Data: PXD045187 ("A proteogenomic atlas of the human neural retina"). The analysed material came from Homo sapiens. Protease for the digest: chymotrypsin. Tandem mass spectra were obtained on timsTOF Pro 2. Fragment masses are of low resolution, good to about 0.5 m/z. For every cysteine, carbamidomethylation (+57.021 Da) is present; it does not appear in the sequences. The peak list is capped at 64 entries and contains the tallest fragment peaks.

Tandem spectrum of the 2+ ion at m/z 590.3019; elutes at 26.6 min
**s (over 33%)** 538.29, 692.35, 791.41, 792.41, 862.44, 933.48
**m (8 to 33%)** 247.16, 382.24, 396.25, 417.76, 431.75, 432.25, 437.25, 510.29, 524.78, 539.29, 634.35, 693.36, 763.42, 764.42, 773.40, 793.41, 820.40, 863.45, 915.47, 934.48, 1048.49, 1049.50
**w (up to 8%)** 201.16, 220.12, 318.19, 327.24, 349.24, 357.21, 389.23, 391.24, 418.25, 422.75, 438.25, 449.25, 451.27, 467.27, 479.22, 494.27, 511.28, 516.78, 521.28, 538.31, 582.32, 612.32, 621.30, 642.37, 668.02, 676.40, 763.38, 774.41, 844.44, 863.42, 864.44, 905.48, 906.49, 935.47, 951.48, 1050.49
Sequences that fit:
* DIAHTPGVAADL | 0.99
Formula: C51H82N14O18; Precursor error: -3.3 ppm; Explained intensity: 71%; Bonds covered: 8 of 11; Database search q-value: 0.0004; Protein: Malate dehydrogenase, mitochondrial (MDH2, P40926); Taxon: Homo sapiens
Labelled peaks: 201.16: a2; 247.16: y2; 318.19: y3; 389.23: y4; 396.25: b8++; 431.75: b9++ or y9-H2O++; 437.25: b4; 438.25: b4 M+1; 510.29: a5; 524.78: b11++; 538.29: b5; 642.37: y7; 692.35: b7; 693.36: b7 M+1; 763.42: a8; 773.40: b8-H2O; 774.41: b8-H2O M+1; 791.41: b8; 792.41: b8 M+1; 844.44: b9-H2O; 862.44: b9; 863.42: b9 M+1; 905.48: a10; 915.47: b10-H2O; 933.48: b10; 934.48: b10 M+1; 951.48: y10; 1048.49: b11; 1049.50: b11 M+1